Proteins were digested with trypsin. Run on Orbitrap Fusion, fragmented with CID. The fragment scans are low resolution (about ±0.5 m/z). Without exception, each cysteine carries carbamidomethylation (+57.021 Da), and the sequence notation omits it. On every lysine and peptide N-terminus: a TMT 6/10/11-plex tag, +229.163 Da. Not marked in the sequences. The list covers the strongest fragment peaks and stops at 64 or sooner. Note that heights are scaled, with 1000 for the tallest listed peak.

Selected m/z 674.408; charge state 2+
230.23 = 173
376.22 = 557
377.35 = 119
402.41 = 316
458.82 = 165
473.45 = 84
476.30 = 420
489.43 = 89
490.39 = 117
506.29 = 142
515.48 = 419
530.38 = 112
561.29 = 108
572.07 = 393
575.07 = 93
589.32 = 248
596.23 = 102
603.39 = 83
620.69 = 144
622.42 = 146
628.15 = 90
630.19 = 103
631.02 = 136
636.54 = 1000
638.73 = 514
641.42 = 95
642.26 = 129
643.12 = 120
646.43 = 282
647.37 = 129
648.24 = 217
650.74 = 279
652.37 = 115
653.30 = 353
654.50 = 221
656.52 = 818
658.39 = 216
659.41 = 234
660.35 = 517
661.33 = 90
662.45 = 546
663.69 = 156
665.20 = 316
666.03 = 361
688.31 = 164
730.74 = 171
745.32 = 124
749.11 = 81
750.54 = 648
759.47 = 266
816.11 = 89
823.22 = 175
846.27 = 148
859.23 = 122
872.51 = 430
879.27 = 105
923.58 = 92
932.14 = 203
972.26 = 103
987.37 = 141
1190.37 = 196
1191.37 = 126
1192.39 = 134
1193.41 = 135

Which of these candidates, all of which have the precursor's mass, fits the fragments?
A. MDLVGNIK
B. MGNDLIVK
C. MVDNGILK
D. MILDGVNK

Chosen: A (MDLVGNIK).

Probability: 99%
Marked peaks: 376.22 y1+; 377.35 y1+ iso1; 476.30 b2+; 489.43 y2+; 561.29 a3+; 589.32 b3+; 603.39 y3+; 660.35 y4+; 661.33 y4+ iso1; 665.20 parent-H2O++; 688.31 b4+; 745.32 b5+; 759.47 y5+; 872.51 y6+